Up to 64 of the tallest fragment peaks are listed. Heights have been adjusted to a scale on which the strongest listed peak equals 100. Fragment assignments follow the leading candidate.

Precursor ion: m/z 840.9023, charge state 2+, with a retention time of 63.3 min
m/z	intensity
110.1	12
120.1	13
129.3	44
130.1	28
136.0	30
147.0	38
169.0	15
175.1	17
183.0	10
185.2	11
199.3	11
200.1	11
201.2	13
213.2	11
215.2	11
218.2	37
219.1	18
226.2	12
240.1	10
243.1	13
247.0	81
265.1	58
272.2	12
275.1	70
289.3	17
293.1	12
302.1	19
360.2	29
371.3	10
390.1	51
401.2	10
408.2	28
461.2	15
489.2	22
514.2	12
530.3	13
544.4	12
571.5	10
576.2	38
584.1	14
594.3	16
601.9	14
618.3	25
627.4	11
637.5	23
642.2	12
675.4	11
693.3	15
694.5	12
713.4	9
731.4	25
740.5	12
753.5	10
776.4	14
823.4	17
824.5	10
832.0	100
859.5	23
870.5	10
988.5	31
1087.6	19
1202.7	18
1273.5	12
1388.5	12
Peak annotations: [(147.0, "y1 +K"), (218.2, "y2 +A"), (289.3, "y3 +A"), (360.2, "y4 +A"), (489.2, "y5 +E"), (618.3, "y6 +E"), (731.4, "y7 +L"), (859.5, "y8 +K"), (988.5, "y9 +E"), (1087.6, "y10 +V"), (544.4, "y10 2+"), (1202.7, "y11 +D"), (601.9, "y11 2+"), (637.5, "y12 2+ +A"), (776.4, "y14 2+ +YD"), (293.1, "b2 +[+42.0106]-SY"), (408.2, "b3 +D"), (594.3, "b5 +AD"), (693.3, "b6 +V"), (200.1, "y2-H2O"), (201.2, "y2-NH3"), (272.2, "y3-NH3"), (713.4, "y7-H2O"), (275.1, "b2-H2O"), (390.1, "b3-H2O"), (461.2, "b4-H2O"), (576.2, "b5-H2O"), (265.1, "a2"), (832.0, "precursor-H2O 2+"), (136.0, "imm(Y)")]
First choice: [+42.0106]-SYDADVEKLEEAAAK (fair)
Neutral mass: 1679.790 Da

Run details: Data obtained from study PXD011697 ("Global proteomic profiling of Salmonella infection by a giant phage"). This one is from Salmonella phage SPN3US. Digestion protease: trypsin. The measurements were made on Orbitrap Fusion Lumos. The fragment scans are low resolution (about ±0.5 m/z).